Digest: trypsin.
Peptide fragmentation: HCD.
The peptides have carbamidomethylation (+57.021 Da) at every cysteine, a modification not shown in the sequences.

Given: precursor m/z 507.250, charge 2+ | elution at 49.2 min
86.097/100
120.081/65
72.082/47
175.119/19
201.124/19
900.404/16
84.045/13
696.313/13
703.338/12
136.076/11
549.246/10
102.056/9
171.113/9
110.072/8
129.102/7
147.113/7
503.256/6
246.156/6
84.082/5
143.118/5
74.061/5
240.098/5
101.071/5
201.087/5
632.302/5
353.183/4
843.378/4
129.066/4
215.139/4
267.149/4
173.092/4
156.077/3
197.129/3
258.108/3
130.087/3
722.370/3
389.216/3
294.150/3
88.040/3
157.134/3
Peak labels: y1 +R = 175.119, y3 +VD = 389.216, y4 +C = 549.246, y5 +F = 696.313, y6 +F = 843.378, y7 +G = 900.404, b2 +IG = 171.113, a2 = 143.118, imm. V = 72.082, imm. L/I = 86.097, imm. D = 88.040, imm. F = 120.081
Likeliest peptide: IGFFCVDR 99%
Modifications: only the fixed ones
Cleavages seen: 6 of 7
Measured neutral mass: 1012.485 Da